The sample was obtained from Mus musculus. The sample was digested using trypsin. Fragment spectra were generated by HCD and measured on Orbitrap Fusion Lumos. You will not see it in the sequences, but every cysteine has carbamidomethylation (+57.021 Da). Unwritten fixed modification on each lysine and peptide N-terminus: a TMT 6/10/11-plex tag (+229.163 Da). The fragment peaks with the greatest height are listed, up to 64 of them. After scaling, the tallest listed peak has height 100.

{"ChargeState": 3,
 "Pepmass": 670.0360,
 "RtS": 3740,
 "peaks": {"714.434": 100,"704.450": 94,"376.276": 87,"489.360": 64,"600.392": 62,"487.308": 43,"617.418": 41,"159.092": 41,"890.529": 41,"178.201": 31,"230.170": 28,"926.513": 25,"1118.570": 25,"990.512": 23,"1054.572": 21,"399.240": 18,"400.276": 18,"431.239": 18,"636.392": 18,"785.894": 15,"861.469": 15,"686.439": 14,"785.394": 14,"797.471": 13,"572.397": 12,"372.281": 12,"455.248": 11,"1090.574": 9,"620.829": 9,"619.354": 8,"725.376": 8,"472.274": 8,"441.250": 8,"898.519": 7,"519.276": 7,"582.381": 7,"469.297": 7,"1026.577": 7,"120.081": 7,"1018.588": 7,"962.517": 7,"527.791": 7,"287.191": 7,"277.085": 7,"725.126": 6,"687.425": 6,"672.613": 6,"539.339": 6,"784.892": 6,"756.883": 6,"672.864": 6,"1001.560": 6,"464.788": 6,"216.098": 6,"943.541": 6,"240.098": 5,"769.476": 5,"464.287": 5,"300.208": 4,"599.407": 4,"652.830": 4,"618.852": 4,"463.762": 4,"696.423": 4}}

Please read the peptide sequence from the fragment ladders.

The precursor at m/z 670.0360, charge 3+, has a neutral mass of 2007.086 Da.

y series, read from the C-terminus, starting from water plus a proton (19.018):
y1 376.276: +357.258 = K(+229.16)
y2 489.360: +113.084 = L/I
y3 617.418: +128.058 = Q
y4 704.450: +87.032 = S
y5 890.529: +186.079 = W
y6 1018.588: +128.059 = Q
The last y ion falls 989.51 short of MH+, which corresponds to a stretch that the mass alone does not identify

b series, read from the N-terminus, beginning at a proton (1.007):
b1 287.191: +286.184 = G with the terminal +229.16
b2 400.276: +113.085 = L/I
b3 487.308: +87.032 = S
b4 600.392: +113.084 = L/I
b5 714.434: +114.042 = N
b6 861.469: +147.035 = M(+15.99)
b7 990.512: +129.043 = E
b8 1118.570: +128.058 = Q

Record: peptide GISLNM[Oxidation]EQWSQLK, matched; mass 2007.086 Da, calculated. Telling L from I takes more than these masses.

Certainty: 99%
Annotated peaks:
mz,ion
159.092,imm(W)
216.098,SQ internal
230.170,tag ion
277.085,M[Oxidation]E internal
287.191,b(1)
372.281,a(2)
376.276,y(1)
400.276,b(2)
469.297,b(3)-H2O
487.308,b(3)
489.360,y(2)
572.397,a(4)
582.381,b(4)-H2O
599.407,y(3)-H2O
600.392,b(4)
617.418,y(3)
686.439,y(4)-H2O
687.425,y(4)-NH3
696.423,b(5)-H2O
704.450,y(4)
714.434,b(5)
797.471,b(6)-CH4SO
861.469,b(6)
890.529,y(5)
926.513,b(7)-CH4SO
962.517,a(7)
990.512,b(7)
1001.560,y(6)-NH3
1018.588,y(6)
1054.572,b(8)-CH4SO
1090.574,a(8)
1118.570,b(8)